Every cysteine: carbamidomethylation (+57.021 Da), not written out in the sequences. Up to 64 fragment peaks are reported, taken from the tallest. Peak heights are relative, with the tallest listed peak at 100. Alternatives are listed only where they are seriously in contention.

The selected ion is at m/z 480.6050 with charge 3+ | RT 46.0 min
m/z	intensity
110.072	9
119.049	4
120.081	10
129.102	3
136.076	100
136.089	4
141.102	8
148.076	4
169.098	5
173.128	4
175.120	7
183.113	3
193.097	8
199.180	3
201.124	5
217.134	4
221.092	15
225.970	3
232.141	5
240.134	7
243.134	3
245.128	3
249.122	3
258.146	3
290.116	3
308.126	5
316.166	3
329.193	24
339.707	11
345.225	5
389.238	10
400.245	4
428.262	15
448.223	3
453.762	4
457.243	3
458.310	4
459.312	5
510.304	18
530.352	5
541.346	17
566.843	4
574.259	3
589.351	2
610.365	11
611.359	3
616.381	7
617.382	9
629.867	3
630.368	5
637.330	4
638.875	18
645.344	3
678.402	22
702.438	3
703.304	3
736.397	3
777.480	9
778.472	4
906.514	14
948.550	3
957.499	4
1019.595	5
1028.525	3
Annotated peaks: imm. H 110.072 | imm. Y 136.076 | internal SL-CO 173.128 | y1 175.120 | internal SL-H2O 183.113 | a2 193.097 | internal SL 201.124 | b2 221.092 | y2 232.141 | internal GSL-H2O 240.134 | internal IE 243.134 | internal GSL 258.146 | b3-H2O 290.116 | b3 308.126 | y3 329.193 | y6++ 339.707 | y7++ 389.238 | y4 428.262 | y8++ 453.762 | y9++ 510.304 | y5 541.346 | y10++ 566.843 | y11++ 610.365 | y12-H2O++ 629.867 | y12-NH3++ 630.368 | y12++ 638.875 | y6 678.402 | y7 777.480 | y8 906.514 | y9 1019.595
Match: YGSLIEVHLVPGR (high, 99%)
Calculated monoisotopic mass: 1438.7932 Da; Mass error: -0.1 ppm; Matched intensity: 73%; Bond coverage: 12 of 12; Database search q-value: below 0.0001; Residues the ladder does not order: none

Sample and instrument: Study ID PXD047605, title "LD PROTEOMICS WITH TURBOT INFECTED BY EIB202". Origin (species): Scophthalmus maximus. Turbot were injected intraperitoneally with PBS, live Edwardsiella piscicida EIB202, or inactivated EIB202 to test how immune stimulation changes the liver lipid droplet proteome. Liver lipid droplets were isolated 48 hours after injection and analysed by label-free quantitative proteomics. Sample details: material: liver lipid droplets; time: 48 hours post-injection; treatment: PBS injection (control). Proteolysis was carried out with trypsin. MS instrument: Q Exactive HF | fragmentation: HCD.